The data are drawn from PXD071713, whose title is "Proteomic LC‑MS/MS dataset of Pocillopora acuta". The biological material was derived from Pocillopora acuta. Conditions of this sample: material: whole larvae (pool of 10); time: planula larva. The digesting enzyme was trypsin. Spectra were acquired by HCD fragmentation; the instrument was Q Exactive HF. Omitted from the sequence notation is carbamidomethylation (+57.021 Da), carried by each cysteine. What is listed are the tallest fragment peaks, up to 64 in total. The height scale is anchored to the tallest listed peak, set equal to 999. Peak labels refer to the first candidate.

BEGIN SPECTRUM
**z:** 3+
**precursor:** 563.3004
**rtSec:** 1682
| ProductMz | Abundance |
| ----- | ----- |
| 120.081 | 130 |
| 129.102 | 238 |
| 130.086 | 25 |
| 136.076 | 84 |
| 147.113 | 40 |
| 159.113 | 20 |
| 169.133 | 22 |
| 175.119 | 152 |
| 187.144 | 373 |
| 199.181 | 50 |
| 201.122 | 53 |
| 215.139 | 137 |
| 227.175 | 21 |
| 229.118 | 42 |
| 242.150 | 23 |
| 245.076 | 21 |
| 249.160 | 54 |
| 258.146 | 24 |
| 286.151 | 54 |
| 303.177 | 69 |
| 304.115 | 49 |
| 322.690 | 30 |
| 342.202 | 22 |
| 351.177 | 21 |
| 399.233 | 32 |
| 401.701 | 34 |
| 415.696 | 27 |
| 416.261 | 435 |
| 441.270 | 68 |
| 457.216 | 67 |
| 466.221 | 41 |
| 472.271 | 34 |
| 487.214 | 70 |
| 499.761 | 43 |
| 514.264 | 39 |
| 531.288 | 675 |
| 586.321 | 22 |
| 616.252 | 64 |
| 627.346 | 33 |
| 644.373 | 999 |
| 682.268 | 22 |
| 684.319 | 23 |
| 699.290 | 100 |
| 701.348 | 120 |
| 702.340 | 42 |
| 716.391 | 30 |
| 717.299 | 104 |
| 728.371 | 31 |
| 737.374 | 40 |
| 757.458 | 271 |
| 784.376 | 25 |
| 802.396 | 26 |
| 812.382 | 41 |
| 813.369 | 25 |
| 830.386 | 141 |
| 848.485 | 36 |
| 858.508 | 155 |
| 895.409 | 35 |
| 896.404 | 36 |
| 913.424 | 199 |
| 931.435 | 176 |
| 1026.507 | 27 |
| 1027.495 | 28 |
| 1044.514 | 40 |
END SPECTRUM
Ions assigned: y1 +R at 175.119 | y2 +Q at 303.177 | y3 +L at 416.261 | y4 +D at 531.288 | y5 +L at 644.373 | y5 2+ at 322.690 | y6 +I at 757.458 | y7 +T at 858.508 | y12 2+ at 737.374 | b2 +TL at 215.139 | b4 +KE at 472.271 | b5 +N at 586.321 | b6 +D at 701.348 | b6 2+ at 351.177 | b7 +E at 830.386 | b7 2+ at 415.696 | b8 +T at 931.435 | b8 2+ at 466.221 | b9 +I at 1044.514 | y2-NH3 at 286.151 | y3-NH3 at 399.233 | y4-NH3 at 514.264 | y5-NH3 at 627.346 | y12-H2O 2+ at 728.371 | b6-NH3 at 684.319 | b7-H2O at 812.382 | b7-NH3 at 813.369 | b8-H2O at 913.424 | b8-H2O 2+ at 457.216 | b9-H2O at 1026.507 | b9-NH3 at 1027.495 | a2 at 187.144 | a7 at 802.396 | IL-CO internal at 199.181 | LD-CO internal at 201.122 | IL internal at 227.175 | LD internal at 229.118 | LQ internal at 242.150 | DE internal at 245.076 | KE internal at 258.146 | ILD internal at 342.202 | KEND internal at 487.214
Rank 1: TLKENDETILDLQR (confidence 99%)
Molecular formula: C71H122N20O27; Precursor error: +0.3 ppm; Share of listed intensity explained: 79%; Bond coverage: 11 of 13; Neutral mass: 1686.879 Da